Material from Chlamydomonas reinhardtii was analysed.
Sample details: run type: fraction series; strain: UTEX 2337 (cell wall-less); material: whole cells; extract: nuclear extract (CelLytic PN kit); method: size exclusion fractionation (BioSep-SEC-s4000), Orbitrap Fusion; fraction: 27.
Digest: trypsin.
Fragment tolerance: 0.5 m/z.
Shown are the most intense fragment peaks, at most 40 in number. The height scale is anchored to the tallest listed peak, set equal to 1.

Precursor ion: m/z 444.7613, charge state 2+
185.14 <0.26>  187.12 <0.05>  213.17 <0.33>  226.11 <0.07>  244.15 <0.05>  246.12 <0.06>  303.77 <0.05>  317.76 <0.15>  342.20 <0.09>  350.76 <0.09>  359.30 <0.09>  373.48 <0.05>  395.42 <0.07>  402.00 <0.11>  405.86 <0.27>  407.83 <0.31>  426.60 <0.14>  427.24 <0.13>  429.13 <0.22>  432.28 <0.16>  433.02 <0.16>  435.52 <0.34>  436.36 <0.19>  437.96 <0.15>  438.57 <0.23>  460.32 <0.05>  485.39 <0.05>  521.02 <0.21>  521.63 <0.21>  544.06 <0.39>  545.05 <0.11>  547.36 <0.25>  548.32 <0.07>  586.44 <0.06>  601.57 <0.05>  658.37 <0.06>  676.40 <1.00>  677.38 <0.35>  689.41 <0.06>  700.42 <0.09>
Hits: {"VLESTLAR": "confident, 99%"}
Mods: none
Chemical formula: C38H69N11O13
Monoisotopic mass: 887.5076 Da
Share of listed intensity explained: 47%
Backbone bonds with an ion: 6 of 7
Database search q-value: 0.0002
Protein: ribonuclease Z (CHLRE_01g039900v5, A0A2K3E7B1)
Species: Chlamydomonas reinhardtii
Neutral mass: 887.508 Da
Peak identities:
246.12 → y2
359.30 → y3
460.32 → y4
547.36 → y5
676.40 → y6
395.42 → y7^2
213.17 → b2
342.20 → b3
429.13 → b4
658.37 → y6-H2O
185.14 → a2
435.52 → p-H2O^2
548.32 → y5 13C
677.38 → y6 13C